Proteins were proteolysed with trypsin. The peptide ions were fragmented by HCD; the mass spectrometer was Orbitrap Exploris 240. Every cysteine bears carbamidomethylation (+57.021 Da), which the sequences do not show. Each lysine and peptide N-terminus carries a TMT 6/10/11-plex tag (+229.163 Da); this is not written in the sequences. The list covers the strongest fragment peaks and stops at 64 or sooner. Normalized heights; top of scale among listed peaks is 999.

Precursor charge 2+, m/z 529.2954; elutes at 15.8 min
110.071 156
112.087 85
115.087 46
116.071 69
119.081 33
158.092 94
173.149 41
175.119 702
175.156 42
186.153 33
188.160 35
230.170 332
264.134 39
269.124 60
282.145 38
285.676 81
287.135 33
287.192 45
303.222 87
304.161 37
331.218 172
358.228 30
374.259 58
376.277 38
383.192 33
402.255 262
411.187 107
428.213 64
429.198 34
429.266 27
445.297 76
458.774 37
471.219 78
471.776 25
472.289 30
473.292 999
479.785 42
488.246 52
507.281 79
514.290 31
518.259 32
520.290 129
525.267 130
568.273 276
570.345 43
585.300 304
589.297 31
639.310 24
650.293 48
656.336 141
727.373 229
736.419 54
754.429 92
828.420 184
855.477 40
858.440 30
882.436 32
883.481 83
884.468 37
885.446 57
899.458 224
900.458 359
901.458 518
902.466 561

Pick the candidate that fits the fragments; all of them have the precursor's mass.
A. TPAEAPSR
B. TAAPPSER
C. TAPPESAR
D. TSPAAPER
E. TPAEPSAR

Result: B, TAAPPSER.

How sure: 0.99
Marked peaks: Imm-R-NH3 at 112.087, y1-NH3 at 158.092, y1 at 175.119, intact tag at 230.170, internal-PPS-H2O at 264.134, internal-PPS at 282.145, y2-NH3 at 287.135, a1 at 303.222, y2 at 304.161, b1 at 331.218, a2 at 374.259, b2 at 402.255, internal-PPSE at 411.187, a3 at 445.297, y4-NH3 at 471.219, b3 at 473.292, y4 at 488.246, parent-H2O²⁺ at 520.290, y5-NH3 at 568.273, b4 at 570.345, y5 at 585.300, y6-NH3 at 639.310, y6 at 656.336, y7 at 727.373, b6-H2O at 736.419, b6 at 754.429